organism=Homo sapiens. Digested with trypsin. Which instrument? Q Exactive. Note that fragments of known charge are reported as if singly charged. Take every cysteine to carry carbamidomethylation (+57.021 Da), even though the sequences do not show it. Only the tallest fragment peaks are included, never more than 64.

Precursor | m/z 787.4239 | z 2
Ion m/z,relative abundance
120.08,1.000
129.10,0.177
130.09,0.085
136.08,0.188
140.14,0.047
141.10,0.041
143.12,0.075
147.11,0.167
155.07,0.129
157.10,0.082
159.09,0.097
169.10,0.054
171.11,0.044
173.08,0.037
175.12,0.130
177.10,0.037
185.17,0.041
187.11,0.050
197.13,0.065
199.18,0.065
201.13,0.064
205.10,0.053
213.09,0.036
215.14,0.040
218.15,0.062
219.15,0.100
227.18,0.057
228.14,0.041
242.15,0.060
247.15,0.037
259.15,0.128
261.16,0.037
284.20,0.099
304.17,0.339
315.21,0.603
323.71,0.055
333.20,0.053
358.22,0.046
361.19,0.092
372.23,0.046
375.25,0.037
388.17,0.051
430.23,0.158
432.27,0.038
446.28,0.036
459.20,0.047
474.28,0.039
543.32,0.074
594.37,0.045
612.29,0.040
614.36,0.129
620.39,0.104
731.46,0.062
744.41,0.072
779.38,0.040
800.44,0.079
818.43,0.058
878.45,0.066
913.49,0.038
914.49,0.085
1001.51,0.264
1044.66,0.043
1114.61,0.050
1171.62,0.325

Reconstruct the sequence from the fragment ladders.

The precursor, m/z 787.4239 with charge state 2+, has neutral mass 1572.833 Da.

y ions, from the C-terminus, starting at water plus a proton (19.018):
y1 147.11: +128.09 = K
y2 218.15: +71.04 = A
y3 315.21: +97.06 = P
y4 430.23: +115.02 = D
y5 543.32: +113.09 = L/I
y6 614.36: +71.04 = A
y7 800.44: +186.08 = W
y8 914.49: +114.05 = N
y9 1001.51: +87.02 = S
y10 1114.61: +113.10 = L/I
y11 1171.62: +57.01 = G
Final y -> MH+: 402.22 = residues left unassigned

We read the b series from the N-terminus, starting from a proton (1.007):
b 157.10: +156.09 = a gap, perhaps R, or G + V
b 304.17: +147.07 = F

Given the precursor mass, the b ion at 304.17 and the y ion at 1171.62 break bonds that are 99.06 apart: V

These singly charged ions give only part of the sequence: [156.09 Da]FVGLSNWALDPAK. L = Leu or Ile.

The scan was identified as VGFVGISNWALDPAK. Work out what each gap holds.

156.09 Da is VG, whose residues add up to 156.090.
Calculated mass 1572.830 Da; observed 1572.833 Da.

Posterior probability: 99%
Annotation:
Imm-F	120.08
a2	129.10
y1-NH3	130.09
internal PA-CO	141.10
internal GI-CO	143.12
y1	147.11
b2	157.10
Imm-W	159.09
internal PA	169.10
internal GI	171.11
internal GF-CO	177.10
y2-NH3	201.13
internal GF	205.10
internal DP	213.09
y2	218.15
internal FV-CO	219.15
internal FV	247.15
b3	304.17
y3	315.21
internal GFVG	361.19
internal SNW	388.17
y4	430.23
internal SNWA	459.20
y5	543.32
y6	614.36
y7	800.44
y8	914.49
y9	1001.51
y10	1114.61
y11	1171.62